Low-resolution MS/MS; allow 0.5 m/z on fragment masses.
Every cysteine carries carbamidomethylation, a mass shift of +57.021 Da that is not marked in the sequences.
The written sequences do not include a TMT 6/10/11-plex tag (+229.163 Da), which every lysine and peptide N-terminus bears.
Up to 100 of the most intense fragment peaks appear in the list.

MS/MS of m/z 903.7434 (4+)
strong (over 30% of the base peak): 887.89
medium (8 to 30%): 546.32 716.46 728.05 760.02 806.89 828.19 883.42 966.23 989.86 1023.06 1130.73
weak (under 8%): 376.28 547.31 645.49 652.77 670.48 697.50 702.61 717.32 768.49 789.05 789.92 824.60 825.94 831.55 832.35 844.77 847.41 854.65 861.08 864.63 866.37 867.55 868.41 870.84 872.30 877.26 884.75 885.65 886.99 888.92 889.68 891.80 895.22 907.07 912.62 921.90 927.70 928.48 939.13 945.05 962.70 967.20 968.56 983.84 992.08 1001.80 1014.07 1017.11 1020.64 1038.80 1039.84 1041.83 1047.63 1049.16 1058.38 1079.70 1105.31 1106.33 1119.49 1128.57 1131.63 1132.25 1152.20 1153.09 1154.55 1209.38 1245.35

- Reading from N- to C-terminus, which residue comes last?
  Lysine, symbol K.

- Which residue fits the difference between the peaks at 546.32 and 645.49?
  Gap: 99.17 | Match: valine (V) | Residue mass: 99.07

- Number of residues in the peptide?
  A total of 26 residues.

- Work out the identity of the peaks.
  376.28 -> y1 +K; 546.32 -> y3 +GL; 645.49 -> y4 +V; 716.46 -> y5 +A; 831.55 -> y6 +D; 1130.73 -> y10; 1047.63 -> y16^2; 1105.31 -> y17^2 +D; 760.02 -> b10^2; 828.19 -> b16^3; 966.23 -> b21^3; 989.86 -> b22^3 +A; 1023.06 -> b23^3 +V; 806.89 -> y19-H2O^3; 547.31 -> y3+i; 717.32 -> y5+i; 1131.63 -> y10+i

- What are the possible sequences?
  M[Oxidation]VQKGSAQVDQSKFEDGGNADAVGLK (confidence 99%)